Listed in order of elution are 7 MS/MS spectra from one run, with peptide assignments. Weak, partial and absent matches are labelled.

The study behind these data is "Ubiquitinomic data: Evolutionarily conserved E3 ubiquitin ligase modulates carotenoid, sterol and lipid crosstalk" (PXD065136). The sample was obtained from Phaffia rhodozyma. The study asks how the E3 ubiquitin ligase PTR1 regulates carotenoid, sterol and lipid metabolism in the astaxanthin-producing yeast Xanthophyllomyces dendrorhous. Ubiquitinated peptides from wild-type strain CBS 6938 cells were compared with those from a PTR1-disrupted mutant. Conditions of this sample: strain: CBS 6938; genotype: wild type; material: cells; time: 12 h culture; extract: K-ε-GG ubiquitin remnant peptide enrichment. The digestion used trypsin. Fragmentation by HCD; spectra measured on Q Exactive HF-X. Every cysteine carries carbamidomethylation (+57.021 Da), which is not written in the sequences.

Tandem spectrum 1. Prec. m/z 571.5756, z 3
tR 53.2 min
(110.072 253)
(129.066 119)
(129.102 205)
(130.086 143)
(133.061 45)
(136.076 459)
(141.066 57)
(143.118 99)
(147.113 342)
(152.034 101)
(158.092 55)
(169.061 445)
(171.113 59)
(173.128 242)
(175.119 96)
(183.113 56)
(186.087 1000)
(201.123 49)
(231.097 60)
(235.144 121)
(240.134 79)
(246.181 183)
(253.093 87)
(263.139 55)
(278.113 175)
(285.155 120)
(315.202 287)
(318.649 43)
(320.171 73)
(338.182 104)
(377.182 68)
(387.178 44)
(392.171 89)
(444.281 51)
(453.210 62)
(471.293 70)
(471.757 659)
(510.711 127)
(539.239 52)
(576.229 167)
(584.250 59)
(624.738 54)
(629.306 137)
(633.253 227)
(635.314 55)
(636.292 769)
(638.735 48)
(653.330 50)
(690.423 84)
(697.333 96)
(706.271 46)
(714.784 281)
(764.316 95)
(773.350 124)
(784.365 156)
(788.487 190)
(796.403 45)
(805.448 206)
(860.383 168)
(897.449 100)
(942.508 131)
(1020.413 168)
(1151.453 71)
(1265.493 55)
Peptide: GQVYNMCSHPFGCR
ID confidence: 0.99
Lower-ranked matches: none in contention
Mods: only the fixed ones
Intensity explained: 54%
Neutral mass: 1711.705 Da
Identified fragments:
(110.072 253) = imm. H
(129.066 119) = unassigned
(129.102 205) = unassigned
(130.086 143) = unassigned
(133.061 45) = unassigned
(136.076 459) = imm. Y
(141.066 57) = unassigned
(143.118 99) = unassigned
(147.113 342) = unassigned
(152.034 101) = unassigned
(158.092 55) = a2
(169.061 445) = b2-17
(171.113 59) = unassigned
(173.128 242) = unassigned
(175.119 96) = y1
(183.113 56) = unassigned
(186.087 1000) = b2
(201.123 49) = unassigned
(231.097 60) = unassigned
(235.144 121) = int(VY-28)
(240.134 79) = unassigned
(246.181 183) = unassigned
(253.093 87) = unassigned
(263.139 55) = int(VY)
(278.113 175) = int(YN)
(285.155 120) = b3
(315.202 287) = unassigned
(318.649 43) = y5^2+
(320.171 73) = unassigned
(338.182 104) = unassigned
(377.182 68) = int(VYN)
(387.178 44) = y6^2+
(392.171 89) = y3
(444.281 51) = unassigned
(453.210 62) = unassigned
(471.293 70) = unassigned
(471.757 659) = unassigned
(510.711 127) = y8^2+
(539.239 52) = y4
(576.229 167) = y9^2+
(584.250 59) = unassigned
(624.738 54) = y10-17^2+
(629.306 137) = unassigned
(633.253 227) = y10^2+
(635.314 55) = unassigned
(636.292 769) = y5
(638.735 48) = unassigned
(653.330 50) = unassigned
(690.423 84) = unassigned
(697.333 96) = unassigned
(706.271 46) = y11-17^2+
(714.784 281) = y11^2+
(764.316 95) = y12^2+
(773.350 124) = y6
(784.365 156) = unassigned
(788.487 190) = unassigned
(796.403 45) = unassigned
(805.448 206) = unassigned
(860.383 168) = y7
(897.449 100) = unassigned
(942.508 131) = unassigned
(1020.413 168) = y8
(1151.453 71) = y9
(1265.493 55) = y10
Looks chimeric with: SLHDSIMIVK, charge 2, m/z 571.82; its peaks: 147.113 (y1), 201.123 (b2), 246.181 (y2), 338.182 (b3), 453.210 (b4), 690.423 (y6), 784.365 (b7), 805.448 (y7), 897.449 (b8), 942.508 (y8)

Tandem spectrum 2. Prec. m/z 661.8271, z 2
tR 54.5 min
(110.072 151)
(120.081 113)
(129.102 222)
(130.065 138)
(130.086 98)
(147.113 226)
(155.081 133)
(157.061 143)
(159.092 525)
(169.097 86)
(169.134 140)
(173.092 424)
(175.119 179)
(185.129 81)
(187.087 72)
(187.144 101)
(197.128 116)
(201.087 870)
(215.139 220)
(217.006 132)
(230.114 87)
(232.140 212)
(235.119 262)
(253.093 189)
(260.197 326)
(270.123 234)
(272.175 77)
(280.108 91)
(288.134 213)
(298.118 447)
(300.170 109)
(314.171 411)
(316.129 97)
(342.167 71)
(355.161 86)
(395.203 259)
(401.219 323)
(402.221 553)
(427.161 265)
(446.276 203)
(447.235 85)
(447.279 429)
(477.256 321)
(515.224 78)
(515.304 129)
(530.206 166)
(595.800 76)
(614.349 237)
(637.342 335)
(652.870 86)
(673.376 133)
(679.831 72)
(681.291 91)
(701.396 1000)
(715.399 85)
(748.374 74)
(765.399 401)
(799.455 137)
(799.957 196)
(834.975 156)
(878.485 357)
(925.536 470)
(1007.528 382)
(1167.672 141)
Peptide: EWELQK(+114.04)YGR
ID confidence: 0.99
Lower-ranked matches: none in contention
Mods: a diglycine remnant of ubiquitin on K6
Intensity explained: 26%
Neutral mass: 1321.640 Da
Identified fragments:
(110.072 151) = unassigned
(120.081 113) = unassigned
(129.102 222) = unassigned
(130.065 138) = unassigned
(130.086 98) = unassigned
(147.113 226) = unassigned
(155.081 133) = unassigned
(157.061 143) = unassigned
(159.092 525) = imm. W
(169.097 86) = unassigned
(169.134 140) = unassigned
(173.092 424) = unassigned
(175.119 179) = y1
(185.129 81) = unassigned
(187.087 72) = unassigned
(187.144 101) = unassigned
(197.128 116) = unassigned
(201.087 870) = unassigned
(215.139 220) = unassigned
(217.006 132) = unassigned
(230.114 87) = unassigned
(232.140 212) = y2
(235.119 262) = unassigned
(253.093 189) = unassigned
(260.197 326) = unassigned
(270.123 234) = unassigned
(272.175 77) = unassigned
(280.108 91) = unassigned
(288.134 213) = a2
(298.118 447) = b2-18
(300.170 109) = unassigned
(314.171 411) = unassigned
(316.129 97) = b2
(342.167 71) = unassigned
(355.161 86) = unassigned
(395.203 259) = y3
(401.219 323) = unassigned
(402.221 553) = unassigned
(427.161 265) = b3-18
(446.276 203) = unassigned
(447.235 85) = unassigned
(447.279 429) = unassigned
(477.256 321) = unassigned
(515.224 78) = unassigned
(515.304 129) = unassigned
(530.206 166) = unassigned
(595.800 76) = unassigned
(614.349 237) = unassigned
(637.342 335) = y4
(652.870 86) = unassigned
(673.376 133) = unassigned
(679.831 72) = unassigned
(681.291 91) = unassigned
(701.396 1000) = unassigned
(715.399 85) = unassigned
(748.374 74) = y5-17
(765.399 401) = y5
(799.455 137) = unassigned
(799.957 196) = unassigned
(834.975 156) = unassigned
(878.485 357) = y6
(925.536 470) = unassigned
(1007.528 382) = y7
(1167.672 141) = unassigned

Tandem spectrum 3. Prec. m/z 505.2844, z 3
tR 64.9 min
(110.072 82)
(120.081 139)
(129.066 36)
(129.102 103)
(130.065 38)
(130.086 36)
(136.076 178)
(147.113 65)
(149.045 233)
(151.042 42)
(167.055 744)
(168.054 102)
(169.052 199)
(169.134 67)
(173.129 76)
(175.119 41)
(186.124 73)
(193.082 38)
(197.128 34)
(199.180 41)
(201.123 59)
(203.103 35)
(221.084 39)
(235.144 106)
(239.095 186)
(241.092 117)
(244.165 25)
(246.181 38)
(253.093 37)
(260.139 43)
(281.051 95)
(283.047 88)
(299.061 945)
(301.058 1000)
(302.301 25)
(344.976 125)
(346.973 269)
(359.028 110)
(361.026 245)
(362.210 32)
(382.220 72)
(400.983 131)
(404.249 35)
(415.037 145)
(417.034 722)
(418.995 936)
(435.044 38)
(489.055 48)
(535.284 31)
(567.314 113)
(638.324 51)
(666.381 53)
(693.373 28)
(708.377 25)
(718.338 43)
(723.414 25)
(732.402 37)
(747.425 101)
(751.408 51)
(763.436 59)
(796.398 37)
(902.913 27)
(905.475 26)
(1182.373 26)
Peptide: AGTTHLGLPVYGTVK
ID confidence: 0.90
Lower-ranked matches: none in contention
Mods: none
Intensity explained: 11%
Neutral mass: 1512.831 Da
Identified fragments:
(110.072 82) = imm. H
(120.081 139) = unassigned
(129.066 36) = b2
(129.102 103) = y1-18
(130.065 38) = unassigned
(130.086 36) = y1-17
(136.076 178) = imm. Y
(147.113 65) = y1
(149.045 233) = unassigned
(151.042 42) = unassigned
(167.055 744) = unassigned
(168.054 102) = unassigned
(169.052 199) = unassigned
(169.134 67) = unassigned
(173.129 76) = unassigned
(175.119 41) = unassigned
(186.124 73) = unassigned
(193.082 38) = unassigned
(197.128 34) = unassigned
(199.180 41) = unassigned
(201.123 59) = unassigned
(203.103 35) = unassigned
(221.084 39) = unassigned
(235.144 106) = unassigned
(239.095 186) = unassigned
(241.092 117) = unassigned
(244.165 25) = unassigned
(246.181 38) = y2
(253.093 37) = unassigned
(260.139 43) = unassigned
(281.051 95) = unassigned
(283.047 88) = unassigned
(299.061 945) = unassigned
(301.058 1000) = unassigned
(302.301 25) = unassigned
(344.976 125) = unassigned
(346.973 269) = unassigned
(359.028 110) = unassigned
(361.026 245) = unassigned
(362.210 32) = unassigned
(382.220 72) = y7^2+
(400.983 131) = unassigned
(404.249 35) = y4
(415.037 145) = unassigned
(417.034 722) = unassigned
(418.995 936) = unassigned
(435.044 38) = unassigned
(489.055 48) = unassigned
(535.284 31) = unassigned
(567.314 113) = y5
(638.324 51) = b7
(666.381 53) = y6
(693.373 28) = unassigned
(708.377 25) = unassigned
(718.338 43) = unassigned
(723.414 25) = a8
(732.402 37) = unassigned
(747.425 101) = unassigned
(751.408 51) = b8
(763.436 59) = y7
(796.398 37) = unassigned
(902.913 27) = unassigned
(905.475 26) = unassigned
(1182.373 26) = unassigned

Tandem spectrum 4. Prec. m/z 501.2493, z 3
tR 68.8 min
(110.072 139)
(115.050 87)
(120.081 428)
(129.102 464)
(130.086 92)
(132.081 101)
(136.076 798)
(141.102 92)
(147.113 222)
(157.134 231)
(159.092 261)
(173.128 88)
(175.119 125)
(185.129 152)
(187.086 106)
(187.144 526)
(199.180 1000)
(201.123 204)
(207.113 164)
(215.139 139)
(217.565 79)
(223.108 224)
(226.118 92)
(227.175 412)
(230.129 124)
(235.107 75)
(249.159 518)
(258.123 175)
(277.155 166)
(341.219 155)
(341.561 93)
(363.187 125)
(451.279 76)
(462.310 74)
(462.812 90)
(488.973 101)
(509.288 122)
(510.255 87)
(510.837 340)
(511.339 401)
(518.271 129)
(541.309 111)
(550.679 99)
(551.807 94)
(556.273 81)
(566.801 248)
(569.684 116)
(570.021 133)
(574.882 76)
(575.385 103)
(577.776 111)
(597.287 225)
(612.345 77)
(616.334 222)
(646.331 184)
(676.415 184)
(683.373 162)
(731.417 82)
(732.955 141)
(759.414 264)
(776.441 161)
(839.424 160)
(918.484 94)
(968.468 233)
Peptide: LYAWEK(+114.04)SFSEK
ID confidence: 0.99
Lower-ranked matches: none in contention
Mods: a diglycine remnant of ubiquitin on K6
Intensity explained: 31%
Neutral mass: 1500.726 Da
Identified fragments:
(110.072 139) = unassigned
(115.050 87) = unassigned
(120.081 428) = imm. F
(129.102 464) = y1-18
(130.086 92) = y1-17
(132.081 101) = unassigned
(136.076 798) = imm. Y
(141.102 92) = unassigned
(147.113 222) = y1
(157.134 231) = unassigned
(159.092 261) = imm. W
(173.128 88) = unassigned
(175.119 125) = unassigned
(185.129 152) = unassigned
(187.086 106) = unassigned
(187.144 526) = unassigned
(199.180 1000) = unassigned
(201.123 204) = unassigned
(207.113 164) = unassigned
(215.139 139) = unassigned
(217.565 79) = unassigned
(223.108 224) = unassigned
(226.118 92) = unassigned
(227.175 412) = unassigned
(230.129 124) = unassigned
(235.107 75) = unassigned
(249.159 518) = a2
(258.123 175) = unassigned
(277.155 166) = b2
(341.219 155) = unassigned
(341.561 93) = unassigned
(363.187 125) = y3
(451.279 76) = unassigned
(462.310 74) = unassigned
(462.812 90) = unassigned
(488.973 101) = unassigned
(509.288 122) = unassigned
(510.255 87) = y4
(510.837 340) = unassigned
(511.339 401) = unassigned
(518.271 129) = unassigned
(541.309 111) = unassigned
(550.679 99) = unassigned
(551.807 94) = unassigned
(556.273 81) = unassigned
(566.801 248) = unassigned
(569.684 116) = unassigned
(570.021 133) = unassigned
(574.882 76) = unassigned
(575.385 103) = unassigned
(577.776 111) = y8^2+
(597.287 225) = y5
(612.345 77) = unassigned
(616.334 222) = unassigned
(646.331 184) = unassigned
(676.415 184) = unassigned
(683.373 162) = unassigned
(731.417 82) = unassigned
(732.955 141) = unassigned
(759.414 264) = unassigned
(776.441 161) = unassigned
(839.424 160) = y6
(918.484 94) = unassigned
(968.468 233) = y7

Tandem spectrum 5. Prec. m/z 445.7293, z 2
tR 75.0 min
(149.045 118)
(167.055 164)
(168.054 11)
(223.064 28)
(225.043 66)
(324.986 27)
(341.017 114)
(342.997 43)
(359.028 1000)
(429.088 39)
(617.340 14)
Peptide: SWPFPTR
ID confidence: 0.60
Lower-ranked matches: other - 0.40
Neutral mass: 889.444 Da
Identified fragments:
(149.045 118) = unassigned
(167.055 164) = unassigned
(168.054 11) = unassigned
(223.064 28) = unassigned
(225.043 66) = unassigned
(324.986 27) = unassigned
(341.017 114) = unassigned
(342.997 43) = unassigned
(359.028 1000) = unassigned
(429.088 39) = unassigned
(617.340 14) = y5

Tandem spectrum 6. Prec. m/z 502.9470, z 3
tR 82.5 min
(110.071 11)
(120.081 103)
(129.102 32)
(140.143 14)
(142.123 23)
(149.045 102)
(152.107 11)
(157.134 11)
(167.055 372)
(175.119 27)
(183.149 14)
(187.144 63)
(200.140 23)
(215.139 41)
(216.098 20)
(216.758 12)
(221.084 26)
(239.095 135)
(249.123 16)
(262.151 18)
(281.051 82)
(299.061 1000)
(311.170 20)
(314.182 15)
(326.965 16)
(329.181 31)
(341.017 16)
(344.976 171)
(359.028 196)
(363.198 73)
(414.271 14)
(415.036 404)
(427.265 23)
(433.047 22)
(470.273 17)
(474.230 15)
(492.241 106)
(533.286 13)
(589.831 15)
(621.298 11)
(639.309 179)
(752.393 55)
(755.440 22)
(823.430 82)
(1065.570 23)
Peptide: LTNLK(+114.04)ALFETSR
ID confidence: 0.99
Lower-ranked matches: none in contention
Mods: a diglycine remnant of ubiquitin on K5
Intensity explained: 25%
Neutral mass: 1505.819 Da
Identified fragments:
(110.071 11) = unassigned
(120.081 103) = imm. F
(129.102 32) = unassigned
(140.143 14) = unassigned
(142.123 23) = unassigned
(149.045 102) = unassigned
(152.107 11) = unassigned
(157.134 11) = unassigned
(167.055 372) = unassigned
(175.119 27) = y1
(183.149 14) = unassigned
(187.144 63) = a2
(200.140 23) = unassigned
(215.139 41) = b2
(216.098 20) = unassigned
(216.758 12) = unassigned
(221.084 26) = unassigned
(239.095 135) = unassigned
(249.123 16) = unassigned
(262.151 18) = y2
(281.051 82) = unassigned
(299.061 1000) = unassigned
(311.170 20) = b3-18
(314.182 15) = unassigned
(326.965 16) = unassigned
(329.181 31) = b3
(341.017 16) = unassigned
(344.976 171) = unassigned
(359.028 196) = unassigned
(363.198 73) = y3
(414.271 14) = unassigned
(415.036 404) = unassigned
(427.265 23) = int(LK(+114.04)A)
(433.047 22) = unassigned
(470.273 17) = int(NLK(+114.04))
(474.230 15) = y4-18
(492.241 106) = y4
(533.286 13) = y8^2+
(589.831 15) = y9^2+
(621.298 11) = y5-18
(639.309 179) = y5
(752.393 55) = y6
(755.440 22) = b6
(823.430 82) = y7
(1065.570 23) = y8

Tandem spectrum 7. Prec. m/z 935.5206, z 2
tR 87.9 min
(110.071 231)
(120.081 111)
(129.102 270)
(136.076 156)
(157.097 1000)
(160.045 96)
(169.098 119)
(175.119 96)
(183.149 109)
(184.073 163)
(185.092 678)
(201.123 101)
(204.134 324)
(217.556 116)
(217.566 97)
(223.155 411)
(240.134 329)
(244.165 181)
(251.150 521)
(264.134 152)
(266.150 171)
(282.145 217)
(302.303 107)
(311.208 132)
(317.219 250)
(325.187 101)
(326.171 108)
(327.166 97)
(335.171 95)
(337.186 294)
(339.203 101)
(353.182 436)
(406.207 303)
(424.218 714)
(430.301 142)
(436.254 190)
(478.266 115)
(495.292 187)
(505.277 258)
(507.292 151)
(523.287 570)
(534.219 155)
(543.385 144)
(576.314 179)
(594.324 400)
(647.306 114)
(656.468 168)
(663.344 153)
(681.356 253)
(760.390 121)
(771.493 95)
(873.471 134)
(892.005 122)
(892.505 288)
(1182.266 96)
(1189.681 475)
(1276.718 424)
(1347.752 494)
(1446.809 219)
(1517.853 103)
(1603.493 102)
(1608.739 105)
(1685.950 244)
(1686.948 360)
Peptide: SPPAAVASPASYDLLLLGK
ID confidence: 0.99
Lower-ranked matches: none in contention
Mods: none
Intensity explained: 77%
Neutral mass: 1869.027 Da
Identified fragments:
(110.071 231) = unassigned
(120.081 111) = unassigned
(129.102 270) = y1-18
(136.076 156) = imm. Y
(157.097 1000) = a2
(160.045 96) = unassigned
(169.098 119) = int(PA)
(175.119 96) = unassigned
(183.149 109) = unassigned
(184.073 163) = unassigned
(185.092 678) = b2
(201.123 101) = unassigned
(204.134 324) = y2
(217.556 116) = unassigned
(217.566 97) = unassigned
(223.155 411) = unassigned
(240.134 329) = int(PAA)
(244.165 181) = unassigned
(251.150 521) = unassigned
(264.134 152) = b3-18
(266.150 171) = int(PPA)
(282.145 217) = b3
(302.303 107) = unassigned
(311.208 132) = unassigned
(317.219 250) = y3
(325.187 101) = a4
(326.171 108) = unassigned
(327.166 97) = int(ASPA)
(335.171 95) = b4-18
(337.186 294) = int(PPAA)
(339.203 101) = int(PAAV)
(353.182 436) = b4
(406.207 303) = b5-18
(424.218 714) = b5
(430.301 142) = y4
(436.254 190) = int(PPAAV)
(478.266 115) = unassigned
(495.292 187) = a6
(505.277 258) = b6-18
(507.292 151) = int(PPAAVA)
(523.287 570) = b6
(534.219 155) = int(PASYD)
(543.385 144) = y5
(576.314 179) = b7-18
(594.324 400) = b7
(647.306 114) = int(PASYDL)
(656.468 168) = y6
(663.344 153) = b8-18
(681.356 253) = b8
(760.390 121) = b9-18
(771.493 95) = y7
(873.471 134) = unassigned
(892.005 122) = y18^2+
(892.505 288) = unassigned
(1182.266 96) = unassigned
(1189.681 475) = y11
(1276.718 424) = y12
(1347.752 494) = y13
(1446.809 219) = y14
(1517.853 103) = y15
(1603.493 102) = unassigned
(1608.739 105) = unassigned
(1685.950 244) = y17
(1686.948 360) = y17 13C